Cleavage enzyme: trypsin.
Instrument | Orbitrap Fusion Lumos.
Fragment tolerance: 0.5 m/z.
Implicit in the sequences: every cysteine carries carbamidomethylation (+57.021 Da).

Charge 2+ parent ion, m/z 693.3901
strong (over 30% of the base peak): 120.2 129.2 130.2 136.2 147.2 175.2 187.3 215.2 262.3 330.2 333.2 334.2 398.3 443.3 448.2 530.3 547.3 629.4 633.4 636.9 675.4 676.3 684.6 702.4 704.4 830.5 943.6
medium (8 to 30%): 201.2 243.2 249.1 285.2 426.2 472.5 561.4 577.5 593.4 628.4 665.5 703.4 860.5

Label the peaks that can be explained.
ion	m/z
y1	175.2
b2	201.2
b5-NH3	426.2
b5	443.3
y8^2	472.5
y4	530.3
y11^2	593.4
y5-NH3	628.4
y12^2	636.9
precursor-H2O^2	684.6
y6	702.4
y6 iso1	703.4
y7	830.5
y8	943.6

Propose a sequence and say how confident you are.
{"LSGNALKGDEIIR": "almost certain"}

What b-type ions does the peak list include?
b2 and b5.